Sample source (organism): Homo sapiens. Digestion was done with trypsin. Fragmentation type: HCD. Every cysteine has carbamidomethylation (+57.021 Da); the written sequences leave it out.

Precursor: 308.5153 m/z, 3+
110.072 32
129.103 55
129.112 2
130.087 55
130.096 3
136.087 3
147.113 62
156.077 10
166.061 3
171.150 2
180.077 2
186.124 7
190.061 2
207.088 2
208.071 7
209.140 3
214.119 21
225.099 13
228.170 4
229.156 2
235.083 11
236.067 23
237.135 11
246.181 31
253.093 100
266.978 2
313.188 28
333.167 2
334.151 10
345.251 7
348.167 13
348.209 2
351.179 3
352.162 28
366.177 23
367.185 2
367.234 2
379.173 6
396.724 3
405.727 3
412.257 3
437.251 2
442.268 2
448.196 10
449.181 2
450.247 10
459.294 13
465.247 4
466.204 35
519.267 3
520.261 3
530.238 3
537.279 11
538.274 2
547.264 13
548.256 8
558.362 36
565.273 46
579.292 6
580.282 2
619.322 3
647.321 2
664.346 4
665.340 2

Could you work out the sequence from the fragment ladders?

Precursor m/z 308.5153 at 3+ works out to 922.524 Da neutral mass.

y ions read from the C-terminal end; the starting point is water plus a proton (19.018):
y1 147.113: +128.095 = K
y2 246.181: +99.068 = V
y3 345.251: +99.070 = V
y4 459.294: +114.043 = N
y5 558.362: +99.068 = V
Delta mass, final y ion to intact peptide (MH+): 365.17 = a stretch of undetermined residues

The b ladder begins at 1.007 (a proton) and is read from the N-terminus:
b? 366.177: +365.170 = a stretch of undetermined residues
b? 465.247: +99.070 = V
b? 579.292: +114.045 = N
From: last b ion; to: whole peptide (MH+ - H2O); difference: 326.23 = a stretch of undetermined residues

So far the sequence reads [365.170]VNVVK, with masses in place of the unread parts.

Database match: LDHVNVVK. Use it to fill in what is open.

365.170: LDH, 365.170 by calculation
Peptide mass: 922.524 Da (calculated).

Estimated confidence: 99%
Fragment matches: 147.113 y1; 246.181 y2; 345.251 y3; 459.294 y4; 558.362 y5; 405.727 y7 2+; 366.177 b3; 465.247 b4; 579.292 b5; 129.103 y1-H2O; 130.087 y1-NH3; 228.170 y2-H2O; 229.156 y2-NH3; 442.268 y4-NH3; 396.724 y7-H2O 2+; 348.167 b3-H2O; 437.251 a4; 313.188 internal VNV; 351.179 internal HVN; 352.162 internal DHV; 412.257 internal VNVV; 450.247 internal HVNV; 466.204 internal DHVN; 110.072 immonium H